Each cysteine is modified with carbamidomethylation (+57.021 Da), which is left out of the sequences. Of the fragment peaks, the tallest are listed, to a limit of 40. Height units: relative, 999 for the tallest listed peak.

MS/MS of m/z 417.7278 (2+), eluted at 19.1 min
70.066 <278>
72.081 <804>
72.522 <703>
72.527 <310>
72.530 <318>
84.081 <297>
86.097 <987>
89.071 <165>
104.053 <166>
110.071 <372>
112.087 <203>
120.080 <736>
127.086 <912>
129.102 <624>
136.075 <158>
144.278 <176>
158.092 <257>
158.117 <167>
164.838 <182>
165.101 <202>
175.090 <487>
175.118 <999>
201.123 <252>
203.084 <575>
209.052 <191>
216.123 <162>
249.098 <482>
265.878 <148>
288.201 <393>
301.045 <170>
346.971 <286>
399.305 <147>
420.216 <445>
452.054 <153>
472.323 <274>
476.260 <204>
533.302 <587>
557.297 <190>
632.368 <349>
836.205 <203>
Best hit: AMVLGSTR
Assignment confidence: firm
Alternative assignments: none
Modifications: none | Precursor error: -2.2 ppm | Explained intensity: 40% | Protein match: Dihydrolipoyl dehydrogenase (lpd, A0A0K2GJQ9) | Measured neutral mass: 833.441 Da | Residues whose order the peaks leave open: A1-M2, G5-T7
Fragment annotation:
m/z 72.081: V immonium
m/z 86.097: L/I immonium
m/z 104.053: M immonium
m/z 112.087: R-NH3 immonium
m/z 158.092: y_1-NH3
m/z 175.090: a_2
m/z 175.118: y_1
m/z 203.084: b_2
m/z 420.216: y_4
m/z 533.302: y_5
m/z 632.368: y_6

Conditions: Species of origin: Nitrospira moscoviensis. Experimental condition: run type: fraction series; strain: M-1; genome: NZ_CP011801.1; material: cells; medium: NOB mineral salts medium with nitrite; setting: membrane bioreactor, steady state; extract: soluble protein fraction, high pH reversed-phase fractionated; fraction: high pH fraction 8. The peptides come from proteins digested with trypsin. The experiment used Q Exactive as its mass spectrometer.